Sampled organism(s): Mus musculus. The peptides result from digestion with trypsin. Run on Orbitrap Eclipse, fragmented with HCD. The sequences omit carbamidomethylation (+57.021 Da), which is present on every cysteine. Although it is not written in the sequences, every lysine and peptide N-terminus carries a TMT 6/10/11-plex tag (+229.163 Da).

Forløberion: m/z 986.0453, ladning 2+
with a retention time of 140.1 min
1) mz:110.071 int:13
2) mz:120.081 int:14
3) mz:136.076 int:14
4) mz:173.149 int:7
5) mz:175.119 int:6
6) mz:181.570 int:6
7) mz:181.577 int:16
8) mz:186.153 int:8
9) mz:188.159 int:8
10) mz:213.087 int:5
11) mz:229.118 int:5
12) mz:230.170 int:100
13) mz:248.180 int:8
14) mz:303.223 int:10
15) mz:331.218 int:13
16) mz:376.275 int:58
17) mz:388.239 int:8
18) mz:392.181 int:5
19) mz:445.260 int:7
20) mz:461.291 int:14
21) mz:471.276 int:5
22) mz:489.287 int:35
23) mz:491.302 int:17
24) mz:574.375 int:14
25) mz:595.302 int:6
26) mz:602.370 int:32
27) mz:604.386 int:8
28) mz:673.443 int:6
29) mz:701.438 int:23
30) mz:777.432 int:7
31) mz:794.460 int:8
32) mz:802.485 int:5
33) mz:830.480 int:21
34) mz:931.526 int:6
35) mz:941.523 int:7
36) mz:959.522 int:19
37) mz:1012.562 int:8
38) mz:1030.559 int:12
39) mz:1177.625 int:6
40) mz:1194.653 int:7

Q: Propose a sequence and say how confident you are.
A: TGTLVEEAFW(kyn)IDK, 90%

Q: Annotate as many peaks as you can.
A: [(120.081, "imm(F)"), (229.118, "int. VE"), (230.170, "cleaved tag"), (303.223, "a_1"), (331.218, "b_1"), (376.275, "y_1"), (388.239, "b_2"), (461.291, "a_3"), (471.276, "b_3-H2O"), (489.287, "b_3"), (491.302, "y_2"), (574.375, "a_4"), (602.370, "b_4"), (604.386, "y_3"), (673.443, "a_5"), (701.438, "b_5"), (777.432, "y_4-NH3"), (794.460, "y_4"), (802.485, "a_6"), (830.480, "b_6"), (931.526, "a_7"), (941.523, "y_5"), (959.522, "b_7"), (1012.562, "y_6"), (1030.559, "b_8"), (1177.625, "b_9")]

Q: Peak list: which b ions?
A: b1, b2, b3, b4, b5, b6, b7, b8 and b9.

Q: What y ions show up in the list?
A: y1, y2, y3, y4, y5 and y6.

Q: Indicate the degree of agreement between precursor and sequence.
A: m/z calculated: 986.0456. Resulting error: -0.3 ppm.